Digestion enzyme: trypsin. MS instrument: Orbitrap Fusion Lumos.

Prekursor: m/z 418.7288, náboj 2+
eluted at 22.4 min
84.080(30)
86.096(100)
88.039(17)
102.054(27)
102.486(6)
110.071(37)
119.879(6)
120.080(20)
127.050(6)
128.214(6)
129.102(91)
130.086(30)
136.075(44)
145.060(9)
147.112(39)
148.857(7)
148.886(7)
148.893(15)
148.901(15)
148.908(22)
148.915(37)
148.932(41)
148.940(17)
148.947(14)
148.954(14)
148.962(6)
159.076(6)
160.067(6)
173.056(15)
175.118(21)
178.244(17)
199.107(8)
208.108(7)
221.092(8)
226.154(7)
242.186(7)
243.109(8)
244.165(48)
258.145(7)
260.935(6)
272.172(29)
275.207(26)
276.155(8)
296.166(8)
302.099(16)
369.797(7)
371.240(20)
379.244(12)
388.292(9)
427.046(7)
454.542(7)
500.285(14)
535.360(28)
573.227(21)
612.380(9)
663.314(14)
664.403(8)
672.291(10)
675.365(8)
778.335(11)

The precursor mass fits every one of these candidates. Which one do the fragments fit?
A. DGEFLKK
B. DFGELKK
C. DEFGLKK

A, DGEFLKK.

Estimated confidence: confident
What each peak is:
84.080  immonium K-NH3
86.096  immonium L/I
88.039  a1
102.054  immonium E
120.080  immonium F
129.102  y1-H2O
130.086  y1-NH3
145.060  a2
147.112  y1
173.056  b2
275.207  y2
302.099  b3
388.292  y3
535.360  y4
664.403  y5